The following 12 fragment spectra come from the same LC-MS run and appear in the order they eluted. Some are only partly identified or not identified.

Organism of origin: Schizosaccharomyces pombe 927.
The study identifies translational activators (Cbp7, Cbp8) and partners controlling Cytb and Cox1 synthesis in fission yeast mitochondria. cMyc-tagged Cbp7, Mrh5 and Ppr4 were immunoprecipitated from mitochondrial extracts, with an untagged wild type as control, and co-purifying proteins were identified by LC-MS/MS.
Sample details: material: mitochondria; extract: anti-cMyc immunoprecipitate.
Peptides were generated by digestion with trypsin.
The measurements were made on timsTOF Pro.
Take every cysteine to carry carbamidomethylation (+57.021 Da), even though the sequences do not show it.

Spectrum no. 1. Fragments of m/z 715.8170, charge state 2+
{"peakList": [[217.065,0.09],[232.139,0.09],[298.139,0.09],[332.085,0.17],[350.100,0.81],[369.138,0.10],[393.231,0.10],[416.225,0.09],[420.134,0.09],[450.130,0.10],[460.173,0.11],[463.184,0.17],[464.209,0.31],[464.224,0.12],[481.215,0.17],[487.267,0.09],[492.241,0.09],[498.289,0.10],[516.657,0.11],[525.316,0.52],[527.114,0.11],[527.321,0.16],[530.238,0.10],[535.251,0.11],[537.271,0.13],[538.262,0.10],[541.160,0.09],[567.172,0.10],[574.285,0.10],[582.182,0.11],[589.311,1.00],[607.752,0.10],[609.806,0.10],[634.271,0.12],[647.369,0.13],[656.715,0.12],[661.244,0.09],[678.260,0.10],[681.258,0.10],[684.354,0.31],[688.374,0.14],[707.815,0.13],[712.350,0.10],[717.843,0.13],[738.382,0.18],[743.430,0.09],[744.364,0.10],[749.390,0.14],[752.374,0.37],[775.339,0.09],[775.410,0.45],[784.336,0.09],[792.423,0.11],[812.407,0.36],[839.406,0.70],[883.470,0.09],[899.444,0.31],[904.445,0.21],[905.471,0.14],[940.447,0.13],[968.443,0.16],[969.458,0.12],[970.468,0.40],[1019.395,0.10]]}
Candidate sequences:
* M[Oxidation]SDLESYPAVM[Oxidation]R, probability 90%
Share of listed intensity explained: 40%
Stretches of unproven order: M1-D3, P8-R12
Fragment annotation: 589.311: y5; 752.374: y6; 839.406: y7; 968.443: y8; 350.100: b3; 463.184: b4; 525.316: y5-CH4SO; 688.374: y6-CH4SO; 775.410: y7-CH4SO; 904.445: y8-CH4SO; 217.065: b2-H2O; 661.244: b6-H2O

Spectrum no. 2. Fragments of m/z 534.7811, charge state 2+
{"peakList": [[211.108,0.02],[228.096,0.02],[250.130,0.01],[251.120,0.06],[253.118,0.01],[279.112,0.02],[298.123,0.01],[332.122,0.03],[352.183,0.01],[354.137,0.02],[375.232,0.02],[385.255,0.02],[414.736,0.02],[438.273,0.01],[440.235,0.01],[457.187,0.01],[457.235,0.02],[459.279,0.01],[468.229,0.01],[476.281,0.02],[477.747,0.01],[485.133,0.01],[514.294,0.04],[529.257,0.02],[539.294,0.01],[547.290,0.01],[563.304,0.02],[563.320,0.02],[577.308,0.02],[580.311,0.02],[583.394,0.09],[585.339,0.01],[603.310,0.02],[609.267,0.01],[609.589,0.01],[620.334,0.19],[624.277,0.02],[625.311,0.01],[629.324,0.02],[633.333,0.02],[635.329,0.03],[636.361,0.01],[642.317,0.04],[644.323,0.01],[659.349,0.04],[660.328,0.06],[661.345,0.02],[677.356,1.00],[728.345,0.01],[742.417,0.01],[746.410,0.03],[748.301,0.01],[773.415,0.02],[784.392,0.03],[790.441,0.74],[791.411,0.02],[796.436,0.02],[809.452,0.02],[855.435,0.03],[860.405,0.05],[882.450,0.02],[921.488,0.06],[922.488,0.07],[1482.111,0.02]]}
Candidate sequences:
* FMLGGSTSLR, probability 99%
Share of listed intensity explained: 70%
Stretches of unproven order: S8-R10
Fragment annotation: 375.232: y3; 476.281: y4; 563.320: y5; 620.334: y6; 677.356: y7; 790.441: y8; 921.488: y9; 279.112: b2; 603.310: y6-NH3; 659.349: y7-H2O; 660.328: y7-NH3; 773.415: y8-NH3; 251.120: a2; 922.488: y9 M+1

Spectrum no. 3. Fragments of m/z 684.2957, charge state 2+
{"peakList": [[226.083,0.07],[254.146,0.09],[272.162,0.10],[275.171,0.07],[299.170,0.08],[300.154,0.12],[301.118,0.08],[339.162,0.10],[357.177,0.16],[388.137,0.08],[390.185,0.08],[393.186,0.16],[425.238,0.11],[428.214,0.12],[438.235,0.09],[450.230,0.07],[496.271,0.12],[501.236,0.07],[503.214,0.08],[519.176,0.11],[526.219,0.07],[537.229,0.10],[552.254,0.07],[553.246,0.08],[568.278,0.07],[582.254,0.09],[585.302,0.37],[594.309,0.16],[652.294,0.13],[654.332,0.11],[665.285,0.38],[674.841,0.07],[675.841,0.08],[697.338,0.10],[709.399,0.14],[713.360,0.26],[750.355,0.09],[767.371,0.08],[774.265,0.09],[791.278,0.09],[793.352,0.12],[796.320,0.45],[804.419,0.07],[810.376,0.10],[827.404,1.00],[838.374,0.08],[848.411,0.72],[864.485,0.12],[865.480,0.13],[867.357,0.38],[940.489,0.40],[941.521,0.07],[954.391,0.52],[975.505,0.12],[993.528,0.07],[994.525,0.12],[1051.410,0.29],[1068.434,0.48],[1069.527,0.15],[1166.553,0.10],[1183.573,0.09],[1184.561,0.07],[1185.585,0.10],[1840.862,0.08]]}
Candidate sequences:
* DALNSAMEEEMK, probability 90%
Share of listed intensity explained: 30%
Stretches of unproven order: D1-L3, E8-K12
Fragment annotation: 665.285: y5; 796.320: y6; 867.357: y7; 954.391: y8; 1068.434: y9; 300.154: b3; 501.236: b5; 1051.410: y9-NH3; 582.254: y10-H2O++; 272.162: a3; 299.170: int. ALN; 388.137: int. EEE; 519.176: int. MEEE

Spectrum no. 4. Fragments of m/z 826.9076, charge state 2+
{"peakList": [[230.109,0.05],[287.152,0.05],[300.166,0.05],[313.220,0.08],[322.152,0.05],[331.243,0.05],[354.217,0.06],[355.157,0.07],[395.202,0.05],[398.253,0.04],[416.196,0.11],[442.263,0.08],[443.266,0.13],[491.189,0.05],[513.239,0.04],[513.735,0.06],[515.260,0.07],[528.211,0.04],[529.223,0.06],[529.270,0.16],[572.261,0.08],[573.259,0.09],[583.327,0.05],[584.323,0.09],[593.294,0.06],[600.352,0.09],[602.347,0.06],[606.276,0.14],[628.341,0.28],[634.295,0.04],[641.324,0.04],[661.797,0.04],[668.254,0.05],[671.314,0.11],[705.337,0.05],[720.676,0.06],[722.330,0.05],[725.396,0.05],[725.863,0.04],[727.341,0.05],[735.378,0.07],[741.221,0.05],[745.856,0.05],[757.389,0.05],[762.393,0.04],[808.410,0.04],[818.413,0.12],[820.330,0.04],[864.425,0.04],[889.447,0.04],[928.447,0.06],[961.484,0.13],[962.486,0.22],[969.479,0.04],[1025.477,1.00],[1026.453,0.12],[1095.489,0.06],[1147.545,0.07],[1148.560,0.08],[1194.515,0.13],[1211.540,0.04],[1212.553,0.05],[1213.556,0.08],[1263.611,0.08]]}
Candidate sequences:
* IVTQWPEQVSYM[Oxidation]R, probability 90%
Share of listed intensity explained: 23%
Stretches of unproven order: I1-Q4, E7-Q8, V9-Y11, M12-R13
Fragment annotation: 322.152: y2; 671.314: y5; 513.239: y8++; 1211.540: y9; 606.276: y9++; 442.263: b4; 628.341: b5; 725.396: b6; 735.378: y6-CH4SO; 1147.545: y9-CH4SO; 1194.515: y9-NH3; 661.797: y10-NH3++; 355.157: int. PEQ; 515.260: int. VTQW; 1212.553: y9 M+1

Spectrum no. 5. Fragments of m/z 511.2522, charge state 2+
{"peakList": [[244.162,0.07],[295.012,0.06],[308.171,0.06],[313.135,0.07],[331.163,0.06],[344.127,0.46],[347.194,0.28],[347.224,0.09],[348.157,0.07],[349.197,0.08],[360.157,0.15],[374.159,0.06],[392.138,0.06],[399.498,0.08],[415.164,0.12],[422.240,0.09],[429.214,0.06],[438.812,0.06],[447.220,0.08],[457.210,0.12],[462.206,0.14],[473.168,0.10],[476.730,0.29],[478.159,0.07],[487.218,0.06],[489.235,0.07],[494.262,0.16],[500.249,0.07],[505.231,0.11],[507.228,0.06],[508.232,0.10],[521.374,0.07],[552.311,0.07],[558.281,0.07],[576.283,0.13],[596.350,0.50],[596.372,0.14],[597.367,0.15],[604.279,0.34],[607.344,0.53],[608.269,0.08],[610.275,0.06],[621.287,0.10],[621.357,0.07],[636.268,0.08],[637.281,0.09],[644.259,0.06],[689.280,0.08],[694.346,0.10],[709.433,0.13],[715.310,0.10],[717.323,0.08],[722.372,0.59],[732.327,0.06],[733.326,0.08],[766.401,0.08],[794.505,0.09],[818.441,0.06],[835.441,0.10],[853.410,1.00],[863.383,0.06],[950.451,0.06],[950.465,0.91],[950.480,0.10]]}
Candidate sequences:
* APMDLFEAK, probability 99%
Share of listed intensity explained: 52%
Stretches of unproven order: E7-K9
Fragment annotation: 347.194: y3; 494.262: y4; 607.344: y5; 722.372: y6; 853.410: y7; 950.465: y8; 415.164: b4; 344.127: int. PMD; 348.157: int. FEA; 360.157: int. MDL; 457.210: int. PMDL; 505.231: int. DLFE; 507.228: int. MDLF; 604.279: int. PMDLF; 733.326: int. PMDLFE

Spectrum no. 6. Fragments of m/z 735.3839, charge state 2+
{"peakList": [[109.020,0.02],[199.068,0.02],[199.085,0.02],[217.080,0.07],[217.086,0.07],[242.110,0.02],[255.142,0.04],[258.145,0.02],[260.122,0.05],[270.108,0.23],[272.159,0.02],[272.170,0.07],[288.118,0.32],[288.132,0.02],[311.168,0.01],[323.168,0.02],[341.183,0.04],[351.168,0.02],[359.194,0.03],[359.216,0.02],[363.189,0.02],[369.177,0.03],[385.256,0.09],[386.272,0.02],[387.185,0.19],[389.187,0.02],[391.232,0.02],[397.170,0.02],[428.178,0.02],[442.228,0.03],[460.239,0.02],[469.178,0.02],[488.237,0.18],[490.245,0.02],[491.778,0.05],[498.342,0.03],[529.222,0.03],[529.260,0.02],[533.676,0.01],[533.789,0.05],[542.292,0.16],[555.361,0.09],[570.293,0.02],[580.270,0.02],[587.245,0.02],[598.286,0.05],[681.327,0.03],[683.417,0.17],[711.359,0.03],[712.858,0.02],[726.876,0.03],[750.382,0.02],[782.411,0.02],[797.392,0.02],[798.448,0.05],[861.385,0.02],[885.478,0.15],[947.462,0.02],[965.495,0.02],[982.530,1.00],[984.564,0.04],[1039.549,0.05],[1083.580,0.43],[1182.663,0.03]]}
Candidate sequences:
* [Acetyl]-SSAVTPSDQGLLPR, probability 99%
Share of listed intensity explained: 82%
Stretches of unproven order: S1-S2, P13-R14
Fragment annotation: 272.170: y2; 385.256: y3; 498.342: y4; 555.361: y5; 683.417: y6; 798.448: y7; 885.478: y8; 982.530: y9; 491.778: y9++; 1083.580: y10; 542.292: y10++; 1182.663: y11; 217.080: b2; 288.118: b3; 387.185: b4; 488.237: b5; 255.142: y2-NH3; 965.495: y9-NH3; 533.789: y10-NH3++; 199.068: b2-H2O; 270.108: b3-H2O; 369.177: b4-H2O; 260.122: a3; 359.194: a4; 460.239: a5; 726.876: prec-NH3++; 258.145: int. SAV; 272.159: int. AVT; 428.178: int. PSDQ; 598.286: int. PSDQGL

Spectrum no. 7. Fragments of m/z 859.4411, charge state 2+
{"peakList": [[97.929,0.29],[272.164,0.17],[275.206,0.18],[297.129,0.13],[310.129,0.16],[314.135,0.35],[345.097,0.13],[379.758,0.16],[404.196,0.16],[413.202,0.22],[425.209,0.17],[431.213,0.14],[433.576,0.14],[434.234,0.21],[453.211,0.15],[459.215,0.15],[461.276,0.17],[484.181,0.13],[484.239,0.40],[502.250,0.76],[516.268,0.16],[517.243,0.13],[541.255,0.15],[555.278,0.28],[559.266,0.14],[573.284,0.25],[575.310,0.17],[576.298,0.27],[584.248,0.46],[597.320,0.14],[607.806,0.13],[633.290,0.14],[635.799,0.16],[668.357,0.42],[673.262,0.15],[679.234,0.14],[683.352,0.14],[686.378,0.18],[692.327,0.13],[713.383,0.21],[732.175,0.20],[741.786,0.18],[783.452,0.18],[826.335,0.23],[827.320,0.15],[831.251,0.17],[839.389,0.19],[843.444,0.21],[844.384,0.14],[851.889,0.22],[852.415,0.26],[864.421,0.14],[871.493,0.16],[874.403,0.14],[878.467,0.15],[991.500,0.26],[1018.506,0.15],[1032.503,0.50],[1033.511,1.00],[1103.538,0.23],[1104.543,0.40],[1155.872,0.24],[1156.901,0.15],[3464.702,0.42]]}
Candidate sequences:
* ETTVAIAPMLDDSNLK, probability 90%
Share of listed intensity explained: 27%
Stretches of unproven order: E1-V4, P8-D11, S13-K16
Fragment annotation: 461.276: y4; 576.298: y5; 1032.503: y9; 1103.538: y10; 431.213: b4; 502.250: b5; 686.378: b7; 559.266: y5-NH3; 314.135: b3-H2O; 413.202: b4-H2O; 484.239: b5-H2O; 597.320: b6-H2O; 668.357: b7-H2O

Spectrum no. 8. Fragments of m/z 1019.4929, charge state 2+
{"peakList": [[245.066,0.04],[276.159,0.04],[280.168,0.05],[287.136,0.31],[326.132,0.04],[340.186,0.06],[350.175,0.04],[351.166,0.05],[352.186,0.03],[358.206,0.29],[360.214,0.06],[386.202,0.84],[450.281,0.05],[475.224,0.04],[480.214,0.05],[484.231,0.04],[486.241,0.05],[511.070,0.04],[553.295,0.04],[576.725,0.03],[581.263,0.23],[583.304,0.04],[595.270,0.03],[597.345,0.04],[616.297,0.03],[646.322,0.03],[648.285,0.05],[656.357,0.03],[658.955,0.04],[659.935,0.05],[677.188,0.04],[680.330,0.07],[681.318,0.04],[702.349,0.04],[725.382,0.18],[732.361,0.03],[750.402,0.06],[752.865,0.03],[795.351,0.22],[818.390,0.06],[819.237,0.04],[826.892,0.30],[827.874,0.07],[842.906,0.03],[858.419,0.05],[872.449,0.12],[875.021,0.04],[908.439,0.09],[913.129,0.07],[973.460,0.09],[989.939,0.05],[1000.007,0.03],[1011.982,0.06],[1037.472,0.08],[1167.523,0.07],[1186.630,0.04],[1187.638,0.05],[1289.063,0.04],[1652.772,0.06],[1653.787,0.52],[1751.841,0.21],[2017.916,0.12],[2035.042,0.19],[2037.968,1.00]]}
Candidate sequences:
* TANVPIEFEEIDVTGM[Oxidation]EK, probability 99%
Share of listed intensity explained: 62%
Stretches of unproven order: T1-N3, P5-E7, G15-M16, E17-K18
Fragment annotation: 276.159: y2; 480.214: y4; 581.263: y5; 680.330: y6; 795.351: y7; 908.439: y8; 1037.472: y9; 1652.772: y14; 826.892: y14++; 1751.841: y15; 287.136: b3; 386.202: b4; 725.382: b7; 872.449: b8; 648.285: y11-H2O++; 818.390: y14-NH3++; 358.206: a4; 2037.968: prec; 340.186: int. PIE; 616.297: int. PIEFE

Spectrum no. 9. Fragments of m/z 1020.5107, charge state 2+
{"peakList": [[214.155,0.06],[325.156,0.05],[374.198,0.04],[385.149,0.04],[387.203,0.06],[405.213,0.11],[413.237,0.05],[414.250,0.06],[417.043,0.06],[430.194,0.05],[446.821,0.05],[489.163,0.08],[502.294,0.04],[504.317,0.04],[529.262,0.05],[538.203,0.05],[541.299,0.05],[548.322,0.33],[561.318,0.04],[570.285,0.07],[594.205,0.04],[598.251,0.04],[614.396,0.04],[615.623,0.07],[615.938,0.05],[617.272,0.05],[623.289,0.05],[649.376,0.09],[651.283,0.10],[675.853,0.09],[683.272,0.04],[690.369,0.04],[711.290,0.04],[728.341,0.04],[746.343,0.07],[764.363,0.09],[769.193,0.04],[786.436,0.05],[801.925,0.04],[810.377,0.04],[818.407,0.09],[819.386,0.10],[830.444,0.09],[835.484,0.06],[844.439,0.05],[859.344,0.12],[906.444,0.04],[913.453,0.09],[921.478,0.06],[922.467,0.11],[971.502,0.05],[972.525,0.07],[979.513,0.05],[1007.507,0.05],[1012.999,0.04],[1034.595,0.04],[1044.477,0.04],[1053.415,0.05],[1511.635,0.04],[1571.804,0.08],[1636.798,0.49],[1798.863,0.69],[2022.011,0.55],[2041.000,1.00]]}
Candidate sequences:
* QLYPEM[Oxidation]DLLSNATPYLR, probability 90%
Share of listed intensity explained: 25%
Stretches of unproven order: Q1-L2, P4-L9, S10-A12, P14-R17
Fragment annotation: 548.322: y4; 649.376: y5; 921.478: y8; 818.407: y14++; 1798.863: y15; 405.213: b3; 1571.804: y14-CH4SO; 387.203: b3-H2O; 214.155: a2; 489.163: int. PEM[Oxidation]D

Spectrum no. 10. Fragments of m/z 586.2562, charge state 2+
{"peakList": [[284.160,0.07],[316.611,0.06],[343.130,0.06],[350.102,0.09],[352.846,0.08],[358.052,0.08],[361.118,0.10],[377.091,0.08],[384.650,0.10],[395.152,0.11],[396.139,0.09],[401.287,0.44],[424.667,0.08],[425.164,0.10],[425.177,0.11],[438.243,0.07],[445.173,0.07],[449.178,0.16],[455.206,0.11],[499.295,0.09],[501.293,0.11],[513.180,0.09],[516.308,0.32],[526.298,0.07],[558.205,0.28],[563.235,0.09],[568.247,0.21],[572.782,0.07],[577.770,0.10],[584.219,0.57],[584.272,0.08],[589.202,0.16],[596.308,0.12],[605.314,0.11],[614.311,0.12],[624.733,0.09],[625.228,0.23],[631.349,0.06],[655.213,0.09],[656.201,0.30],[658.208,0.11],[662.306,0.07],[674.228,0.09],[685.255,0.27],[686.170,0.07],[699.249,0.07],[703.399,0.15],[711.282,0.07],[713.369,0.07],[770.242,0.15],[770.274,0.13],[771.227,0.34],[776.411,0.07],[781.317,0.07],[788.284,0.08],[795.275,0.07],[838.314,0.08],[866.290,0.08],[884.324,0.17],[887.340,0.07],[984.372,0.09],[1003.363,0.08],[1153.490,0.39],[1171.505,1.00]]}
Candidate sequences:
* YGEM[Oxidation]SDNALR, probability 60%
Fragment annotation: 884.324: b8; 795.275: b7-H2O; 866.290: b8-H2O; 1171.505: prec

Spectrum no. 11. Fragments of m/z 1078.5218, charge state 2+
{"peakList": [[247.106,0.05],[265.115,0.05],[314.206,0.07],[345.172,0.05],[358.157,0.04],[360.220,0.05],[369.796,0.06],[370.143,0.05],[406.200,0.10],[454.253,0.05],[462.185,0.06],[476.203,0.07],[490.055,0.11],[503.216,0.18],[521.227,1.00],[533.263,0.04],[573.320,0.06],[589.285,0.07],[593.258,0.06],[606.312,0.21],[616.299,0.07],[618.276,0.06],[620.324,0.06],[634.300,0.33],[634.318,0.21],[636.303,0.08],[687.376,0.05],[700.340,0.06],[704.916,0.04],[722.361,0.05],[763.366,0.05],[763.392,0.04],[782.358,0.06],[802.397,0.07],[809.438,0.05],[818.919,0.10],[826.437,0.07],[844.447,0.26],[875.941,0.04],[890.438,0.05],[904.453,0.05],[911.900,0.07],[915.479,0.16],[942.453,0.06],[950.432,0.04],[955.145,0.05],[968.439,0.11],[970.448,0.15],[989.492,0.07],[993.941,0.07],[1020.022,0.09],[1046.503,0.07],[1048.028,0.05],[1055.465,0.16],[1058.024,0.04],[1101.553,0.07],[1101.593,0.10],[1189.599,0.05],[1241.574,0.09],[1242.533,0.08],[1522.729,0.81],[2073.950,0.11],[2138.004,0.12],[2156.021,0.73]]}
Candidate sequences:
* EYLDIPLAWSPGDM[Oxidation]IYEK, probability 90%
Share of listed intensity explained: 58%
Stretches of unproven order: E1-L3, P6-L7, P11-K18
Fragment annotation: 968.439: y8; 1055.465: y9; 1241.574: y10; 1522.729: y13; 406.200: b3; 521.227: b4; 634.300: b5; 844.447: b7; 915.479: b8; 1101.553: b9; 950.432: y8-H2O; 503.216: b4-H2O; 616.299: b5-H2O; 826.437: b7-H2O; 265.115: a2; 606.312: a5; 2156.021: prec

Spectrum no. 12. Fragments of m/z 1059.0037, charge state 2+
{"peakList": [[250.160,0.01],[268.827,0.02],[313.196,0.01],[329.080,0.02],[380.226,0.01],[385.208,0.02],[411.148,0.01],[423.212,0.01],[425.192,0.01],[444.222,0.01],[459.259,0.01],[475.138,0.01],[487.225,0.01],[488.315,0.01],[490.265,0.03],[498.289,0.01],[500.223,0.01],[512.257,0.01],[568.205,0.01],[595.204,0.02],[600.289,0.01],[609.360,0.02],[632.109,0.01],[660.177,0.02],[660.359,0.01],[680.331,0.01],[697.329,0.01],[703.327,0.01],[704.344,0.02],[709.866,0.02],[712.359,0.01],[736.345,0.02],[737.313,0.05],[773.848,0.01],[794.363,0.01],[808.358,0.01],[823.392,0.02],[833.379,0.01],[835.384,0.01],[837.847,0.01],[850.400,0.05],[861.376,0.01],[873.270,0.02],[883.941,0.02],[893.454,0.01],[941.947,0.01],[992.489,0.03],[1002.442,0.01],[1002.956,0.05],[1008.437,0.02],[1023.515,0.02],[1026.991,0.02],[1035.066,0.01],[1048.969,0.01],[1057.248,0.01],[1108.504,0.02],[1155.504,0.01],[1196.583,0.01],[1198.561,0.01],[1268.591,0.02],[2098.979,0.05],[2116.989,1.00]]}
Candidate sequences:
* IPTFDEFAAEFLDMSNAAK, probability 90%
Share of listed intensity explained: 59%
Stretches of unproven order: P2-F4, D5-E6, E10-F11, L12-M14, S15-K19
Fragment annotation: 490.265: y5; 1196.583: y11; 1002.442: y18++; 459.259: b4; 703.327: b6; 850.400: b7; 992.489: b9; 1268.591: b11; 1108.504: y10-NH3; 2116.989: prec